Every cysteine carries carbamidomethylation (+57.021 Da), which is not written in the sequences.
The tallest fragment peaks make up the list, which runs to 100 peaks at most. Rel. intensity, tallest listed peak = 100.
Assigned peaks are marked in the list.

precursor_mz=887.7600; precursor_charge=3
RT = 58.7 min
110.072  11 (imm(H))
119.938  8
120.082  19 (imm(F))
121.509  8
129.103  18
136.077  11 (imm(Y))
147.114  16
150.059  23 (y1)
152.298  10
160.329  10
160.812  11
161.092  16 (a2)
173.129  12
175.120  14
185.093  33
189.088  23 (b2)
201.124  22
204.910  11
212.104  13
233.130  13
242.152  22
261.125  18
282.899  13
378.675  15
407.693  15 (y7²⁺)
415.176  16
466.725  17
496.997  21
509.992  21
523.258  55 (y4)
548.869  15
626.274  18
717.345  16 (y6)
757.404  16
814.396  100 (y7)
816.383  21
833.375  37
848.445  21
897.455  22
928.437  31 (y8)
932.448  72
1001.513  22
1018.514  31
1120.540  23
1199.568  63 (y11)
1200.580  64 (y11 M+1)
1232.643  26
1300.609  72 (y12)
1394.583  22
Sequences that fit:
- STPSGFTLDDVIQTGVDNPGHPYIM, probability 0.90
PTMs: none
Molecular formula: C117H177N29O40S
Mass error: +5.8 ppm
Explained intensity: 43%
Protein's organism: Homo sapiens
Order not shown by the fragments: S1-T2, P3-Q13, G15-D17, G20-H21, P22-I24

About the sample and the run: Taxonomy: Homo sapiens. Dissociation method: HCD.